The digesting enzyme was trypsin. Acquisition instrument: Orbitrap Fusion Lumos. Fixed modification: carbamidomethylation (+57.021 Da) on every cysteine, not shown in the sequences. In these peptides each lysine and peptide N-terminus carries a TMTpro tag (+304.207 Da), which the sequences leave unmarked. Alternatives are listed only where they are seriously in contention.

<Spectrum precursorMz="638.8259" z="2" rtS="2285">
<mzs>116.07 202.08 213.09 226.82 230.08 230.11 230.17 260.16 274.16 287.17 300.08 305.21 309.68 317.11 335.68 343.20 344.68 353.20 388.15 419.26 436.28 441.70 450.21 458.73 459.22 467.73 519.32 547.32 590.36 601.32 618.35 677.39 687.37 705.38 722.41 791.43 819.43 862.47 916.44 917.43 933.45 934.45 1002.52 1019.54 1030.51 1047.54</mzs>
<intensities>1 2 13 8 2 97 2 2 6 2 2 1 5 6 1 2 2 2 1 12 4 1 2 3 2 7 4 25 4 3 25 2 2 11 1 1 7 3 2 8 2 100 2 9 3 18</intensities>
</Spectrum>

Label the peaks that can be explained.
230.11: y_2 +PN, 343.20: y_3 +L, 419.26: b_1 +N, 547.32: b_2 +Q, 618.35: b_3 +A, 705.38: b_4 +S, 819.43: b_5 +N, 934.45: b_6 +D, 1047.54: b_7 +L, 213.09: y_2-NH3, 601.32: b_3-NH3, 687.37: b_4-H2O, 916.44: b_6-H2O, 917.43: b_6-NH3, 1030.51: b_7-NH3, 519.32: a_2, 590.36: a_3, 677.39: a_4, 791.43: a_5, 1019.54: a_7, 202.08: int SN, 230.08: int ND, 317.11: int SND, 388.15: int ASND, 305.21: whole tag

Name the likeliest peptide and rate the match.
NQASNDLPN
P(correct): 0.99
Other candidates: none in contention

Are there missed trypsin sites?
No.

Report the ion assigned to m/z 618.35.
m/z 618.35 represents b_3, namely the first 3 residues (NQA), charge 1+.